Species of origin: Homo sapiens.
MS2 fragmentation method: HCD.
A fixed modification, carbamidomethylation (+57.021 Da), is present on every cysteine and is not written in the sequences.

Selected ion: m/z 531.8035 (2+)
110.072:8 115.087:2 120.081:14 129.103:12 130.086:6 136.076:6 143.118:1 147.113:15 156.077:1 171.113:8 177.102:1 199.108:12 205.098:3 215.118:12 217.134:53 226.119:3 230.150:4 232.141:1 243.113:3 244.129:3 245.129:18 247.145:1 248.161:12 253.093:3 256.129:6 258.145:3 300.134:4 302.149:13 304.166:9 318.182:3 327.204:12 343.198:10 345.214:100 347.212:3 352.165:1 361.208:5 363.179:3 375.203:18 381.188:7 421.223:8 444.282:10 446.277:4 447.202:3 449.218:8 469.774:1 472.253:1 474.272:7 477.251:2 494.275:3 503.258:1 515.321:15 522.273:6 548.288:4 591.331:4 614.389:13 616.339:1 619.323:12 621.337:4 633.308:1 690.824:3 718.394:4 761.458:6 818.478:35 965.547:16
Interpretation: PFGFVAVPTK
Confidence: 99%
Formula: C53H79N11O12 | Mass error: +1.4 ppm | Intensity explained: 80% | Backbone bonds with an ion: 9 of 9 | Protein: SUMO-conjugating enzyme UBC9 (UBE2I, P63279) | Order not fixed by the main ion series: none
Peak labels: 120.081 [Imm-F], 129.103 [y1-H2O+], 130.086 [y1-NH3+], 143.118 [internal-VA-CO], 147.113 [y1+], 171.113 [internal-VA], 177.102 [internal-FG-CO], 199.108 [internal-PT], 205.098 [internal-FG], 217.134 [a2+], 230.150 [y2-H2O+], 245.129 [b2+], 247.145 [internal-FV], 248.161 [y2+], 302.149 [b3+], 304.166 [internal-GFV], 318.182 [internal-FVA], 327.204 [y3-H2O+], 345.214 [y3+], 352.165 [internal-FGF], 375.203 [internal-GFVA], 421.223 [a4+], 444.282 [y4+], 449.218 [b4+], 474.272 [y9-H2O++], 515.321 [y5+], 548.288 [b5+], 591.331 [a6+], 614.389 [y6+], 619.323 [b6+], 718.394 [b7+], 761.458 [y7+], 818.478 [y8+], 965.547 [y9+]